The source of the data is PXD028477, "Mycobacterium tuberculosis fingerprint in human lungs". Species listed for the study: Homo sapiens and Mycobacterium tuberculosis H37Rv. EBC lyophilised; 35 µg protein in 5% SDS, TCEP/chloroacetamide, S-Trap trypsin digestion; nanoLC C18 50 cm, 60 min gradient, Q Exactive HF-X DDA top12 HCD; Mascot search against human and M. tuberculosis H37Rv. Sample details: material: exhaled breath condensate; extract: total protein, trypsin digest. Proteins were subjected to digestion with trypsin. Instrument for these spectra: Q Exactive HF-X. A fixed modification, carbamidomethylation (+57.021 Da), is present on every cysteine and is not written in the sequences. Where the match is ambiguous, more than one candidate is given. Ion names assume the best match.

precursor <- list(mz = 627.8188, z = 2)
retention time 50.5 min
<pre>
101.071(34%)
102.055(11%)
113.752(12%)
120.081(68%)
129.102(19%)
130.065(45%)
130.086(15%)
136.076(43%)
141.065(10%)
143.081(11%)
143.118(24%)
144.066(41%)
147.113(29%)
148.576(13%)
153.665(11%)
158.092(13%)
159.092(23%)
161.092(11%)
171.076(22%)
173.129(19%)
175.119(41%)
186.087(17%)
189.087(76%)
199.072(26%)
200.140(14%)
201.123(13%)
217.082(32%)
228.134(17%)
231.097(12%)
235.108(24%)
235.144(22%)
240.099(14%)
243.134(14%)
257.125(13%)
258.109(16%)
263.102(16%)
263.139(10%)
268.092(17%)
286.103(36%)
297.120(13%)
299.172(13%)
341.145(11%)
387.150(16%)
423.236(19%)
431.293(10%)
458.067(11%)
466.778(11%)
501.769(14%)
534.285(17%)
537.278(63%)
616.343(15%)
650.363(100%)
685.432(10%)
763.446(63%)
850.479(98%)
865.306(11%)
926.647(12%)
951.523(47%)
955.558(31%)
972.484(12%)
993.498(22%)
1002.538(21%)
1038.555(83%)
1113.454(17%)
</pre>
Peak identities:
y1+ +R: 175.119
y3+ +FT: 423.236
y4+ +N: 537.278
y5+ +L: 650.363
y6+ +L: 763.446
y7+ +S: 850.479
y8+ +T: 951.523
y9+ +S: 1038.555
b2+ +DT: 217.082
y1-NH3+: 158.092
b2-H2O+: 199.072
b3-H2O+: 286.103
b4-H2O+: 387.150
a2+: 189.087
int(SL-CO): 173.129
int(LN-CO): 200.140
int(SL): 201.123
int(LN): 228.134
imm F: 120.081
Possible peptides:
- DTSTSLLNFTR (99%)
Chemical formula: C53H87N15O20; Intensity explained: 51%; Protein match: Trehalose synthase/amylase TreS (treS, P9WQ19); Residues: 476-486; Precursor neutral mass: 1253.623 Da